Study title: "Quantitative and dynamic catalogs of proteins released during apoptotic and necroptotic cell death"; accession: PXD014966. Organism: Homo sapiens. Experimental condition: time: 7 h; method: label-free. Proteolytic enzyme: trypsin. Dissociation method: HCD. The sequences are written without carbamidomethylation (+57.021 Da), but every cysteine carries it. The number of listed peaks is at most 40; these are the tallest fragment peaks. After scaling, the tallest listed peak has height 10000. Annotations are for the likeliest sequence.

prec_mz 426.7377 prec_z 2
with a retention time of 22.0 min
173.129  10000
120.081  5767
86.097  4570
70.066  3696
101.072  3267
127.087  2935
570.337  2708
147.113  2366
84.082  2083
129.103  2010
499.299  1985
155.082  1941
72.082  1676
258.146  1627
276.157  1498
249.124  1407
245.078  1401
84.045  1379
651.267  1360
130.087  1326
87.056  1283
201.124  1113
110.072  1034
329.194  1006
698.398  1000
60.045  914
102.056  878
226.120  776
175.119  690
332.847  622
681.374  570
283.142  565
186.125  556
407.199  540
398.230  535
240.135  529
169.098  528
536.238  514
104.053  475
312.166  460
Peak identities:
175.119  y1 +R
329.194  y3 +GP
499.299  y5 +GL
570.337  y6 +A
698.398  y7 +Q
398.230  y8(2+) +P
155.082  b2 +GP
283.142  b3 +Q
312.166  y3-NH3
681.374  y7-NH3
127.087  a2
70.066  imm(P)
84.045  imm(Q-NH3)
86.097  imm(L/I)
101.072  imm(Q)
Candidate peptides:
1. GPQAGLGPR (0.99)
Modified residues: none; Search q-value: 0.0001; Stretches of unproven order: G5-L6, G7-P8